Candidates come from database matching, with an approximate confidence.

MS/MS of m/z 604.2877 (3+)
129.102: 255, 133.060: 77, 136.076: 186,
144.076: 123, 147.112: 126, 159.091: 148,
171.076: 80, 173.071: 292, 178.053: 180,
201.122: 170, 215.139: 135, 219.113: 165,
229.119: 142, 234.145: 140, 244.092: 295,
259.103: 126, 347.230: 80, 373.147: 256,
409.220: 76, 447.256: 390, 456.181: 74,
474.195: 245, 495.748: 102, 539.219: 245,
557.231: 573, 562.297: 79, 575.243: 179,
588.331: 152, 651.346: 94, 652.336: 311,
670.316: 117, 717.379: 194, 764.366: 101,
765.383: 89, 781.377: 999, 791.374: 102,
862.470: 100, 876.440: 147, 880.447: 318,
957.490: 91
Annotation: [(129.102, "y1-18"), (147.112, "y1"), (201.122, "y4-17^2+"), (215.139, "int. TI"), (229.119, "int. ID"), (234.145, "y2"), (244.092, "int. DQ"), (259.103, "b2"), (347.230, "y3"), (373.147, "b3"), (456.181, "b4-18"), (474.195, "b4"), (495.748, "y9-18^2+"), (557.231, "b5-18"), (575.243, "b5"), (588.331, "y6-64"), (652.336, "y6"), (670.316, "b6-18"), (717.379, "y7-64"), (781.377, "y7"), (880.447, "y8")]
Rank 1: (cam)-SNNTTIDQVESM(ox)ALSK
Probability: 75%
Neutral mass: 1809.841 Da

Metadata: Biological source: Flavobacterium johnsoniae. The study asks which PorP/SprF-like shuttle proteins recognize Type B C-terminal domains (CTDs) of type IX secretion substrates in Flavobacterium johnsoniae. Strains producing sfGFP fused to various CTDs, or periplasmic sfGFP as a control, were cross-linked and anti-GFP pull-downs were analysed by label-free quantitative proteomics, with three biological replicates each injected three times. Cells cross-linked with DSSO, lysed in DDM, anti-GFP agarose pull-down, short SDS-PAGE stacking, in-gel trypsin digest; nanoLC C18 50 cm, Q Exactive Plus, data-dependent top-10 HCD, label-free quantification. Sample details: strain: CJ1827 (streptomycin-resistant derivative of ATCC 17061); material: cell lysate; medium: Casitone Yeast Extract (CYE); extract: anti-GFP co-immunoprecipitation after DSSO cross-linking. Proteins were proteolysed with trypsin. Data acquired on Q Exactive Plus. Charge deconvolution was applied to those fragments whose charge was readable.